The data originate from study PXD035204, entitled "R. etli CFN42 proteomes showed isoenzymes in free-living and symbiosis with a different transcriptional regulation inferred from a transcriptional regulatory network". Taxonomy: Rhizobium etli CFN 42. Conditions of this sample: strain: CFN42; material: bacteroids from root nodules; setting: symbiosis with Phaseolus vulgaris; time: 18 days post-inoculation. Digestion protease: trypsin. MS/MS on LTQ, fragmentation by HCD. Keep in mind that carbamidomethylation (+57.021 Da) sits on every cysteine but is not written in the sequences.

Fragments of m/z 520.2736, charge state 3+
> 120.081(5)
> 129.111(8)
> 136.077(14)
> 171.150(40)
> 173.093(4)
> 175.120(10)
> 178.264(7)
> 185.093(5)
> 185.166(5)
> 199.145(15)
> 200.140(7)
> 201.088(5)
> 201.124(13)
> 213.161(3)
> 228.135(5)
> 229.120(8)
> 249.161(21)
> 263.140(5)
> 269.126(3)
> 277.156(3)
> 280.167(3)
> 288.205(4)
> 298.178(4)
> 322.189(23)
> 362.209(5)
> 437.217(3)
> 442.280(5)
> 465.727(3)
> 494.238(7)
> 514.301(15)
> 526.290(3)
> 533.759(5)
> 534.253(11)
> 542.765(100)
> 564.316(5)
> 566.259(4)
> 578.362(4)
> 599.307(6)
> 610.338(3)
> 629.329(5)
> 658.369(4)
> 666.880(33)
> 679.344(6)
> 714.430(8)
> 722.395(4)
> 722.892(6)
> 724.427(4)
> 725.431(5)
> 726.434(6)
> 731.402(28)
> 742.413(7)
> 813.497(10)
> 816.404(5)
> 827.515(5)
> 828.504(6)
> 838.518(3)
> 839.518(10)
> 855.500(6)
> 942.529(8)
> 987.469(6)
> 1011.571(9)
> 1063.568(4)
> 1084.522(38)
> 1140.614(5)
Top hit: VVYIPGNHDEFLR - confident
Formula: C72H107N19O20
Calculated monoisotopic mass: 1557.7940 Da
Intensity explained: 50%
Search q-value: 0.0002
Observed mass: 1557.799 Da
Fragment matches:
mz,ion
120.081,immonium F
136.077,immonium Y
171.150,a2
175.120,y1
199.145,b2
249.161,int. YI-CO
263.140,int. VY
269.126,int. PGN
277.156,int. YI
288.205,y2
362.209,b3
465.727,y7++
494.238,y8++
533.759,y9-H2O++
534.253,y9-NH3++
542.765,y9++
564.316,y4
599.307,y10++
679.344,y5
816.404,y6
987.469,y8
1084.522,y9